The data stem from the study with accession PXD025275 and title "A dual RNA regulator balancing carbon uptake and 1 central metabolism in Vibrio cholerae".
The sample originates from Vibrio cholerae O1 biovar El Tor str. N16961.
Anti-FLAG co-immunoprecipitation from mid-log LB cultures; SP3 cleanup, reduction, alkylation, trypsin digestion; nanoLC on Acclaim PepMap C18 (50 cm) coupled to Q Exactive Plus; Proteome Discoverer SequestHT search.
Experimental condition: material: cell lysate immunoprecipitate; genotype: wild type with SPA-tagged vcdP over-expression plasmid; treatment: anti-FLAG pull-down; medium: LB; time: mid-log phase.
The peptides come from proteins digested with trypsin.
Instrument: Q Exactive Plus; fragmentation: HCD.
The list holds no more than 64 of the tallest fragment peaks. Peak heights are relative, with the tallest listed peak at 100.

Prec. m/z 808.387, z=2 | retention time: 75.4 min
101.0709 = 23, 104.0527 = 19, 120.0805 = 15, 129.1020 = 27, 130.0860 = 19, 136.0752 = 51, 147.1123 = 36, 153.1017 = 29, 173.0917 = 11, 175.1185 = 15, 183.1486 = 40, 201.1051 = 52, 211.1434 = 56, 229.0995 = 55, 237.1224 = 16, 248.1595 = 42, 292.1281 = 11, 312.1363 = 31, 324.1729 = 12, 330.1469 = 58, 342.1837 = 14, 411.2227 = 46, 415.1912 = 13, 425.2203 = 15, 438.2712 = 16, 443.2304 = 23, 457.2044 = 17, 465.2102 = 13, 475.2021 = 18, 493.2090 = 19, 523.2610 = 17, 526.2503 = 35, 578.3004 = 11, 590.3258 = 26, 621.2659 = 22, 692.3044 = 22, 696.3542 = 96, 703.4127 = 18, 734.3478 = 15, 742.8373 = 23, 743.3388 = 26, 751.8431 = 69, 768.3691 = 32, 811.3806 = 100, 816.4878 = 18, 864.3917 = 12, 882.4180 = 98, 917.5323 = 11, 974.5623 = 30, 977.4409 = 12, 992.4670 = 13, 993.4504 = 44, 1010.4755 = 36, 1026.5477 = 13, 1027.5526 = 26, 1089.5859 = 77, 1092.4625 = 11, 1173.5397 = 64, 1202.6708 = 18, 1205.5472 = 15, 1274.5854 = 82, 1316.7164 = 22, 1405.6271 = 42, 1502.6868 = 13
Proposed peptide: IPMTYQAN(+0.98)GIDYTK
Certainty: 99%
Modifications: deamidation on N8
Formula: C72H110N16O24S
Monoisotopic mass: 1614.7600 Da
Intensity explained: 74%
Bond coverage: 13 of 13
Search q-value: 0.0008
Source protein: Membrane protein insertase YidC (yidC, Q9KVY4)
Residues: 154-167
Species: Vibrio cholerae
Residues whose order the peaks leave open: none
Fragment annotation:
* 101.0709 = imm. Q
* 104.0527 = imm. M
* 129.1020 = y1-H2O
* 130.0860 = y1-NH3
* 136.0752 = imm. Y
* 147.1123 = y1
* 183.1486 = a2
* 201.1051 = PM-CO internal
* 211.1434 = b2
* 229.0995 = PM internal
* 248.1595 = y2
* 292.1281 = YQ internal
* 312.1363 = PMT-H2O internal
* 324.1729 = b3-H2O
* 330.1469 = PMT internal
* 342.1837 = b3
* 411.2227 = y3
* 425.2203 = b4-H2O
* 443.2304 = b4
* 493.2090 = PMTY internal
* 526.2503 = y4
* 621.2659 = PMTYQ internal
* 692.3044 = PMTYQA internal
* 696.3542 = y6
* 734.3478 = b6
* 742.8373 = y13-H2O^2
* 743.3388 = y13-H2O^2 M+1
* 751.8431 = y13^2
* 811.3806 = y7
* 882.4180 = y8
* 977.4409 = b9
* 992.4670 = y9-H2O
* 993.4504 = y9-NH3
* 1010.4755 = y9
* 1173.5397 = y10
* 1205.5472 = b11
* 1274.5854 = y11
* 1405.6271 = y12
* 1502.6868 = y13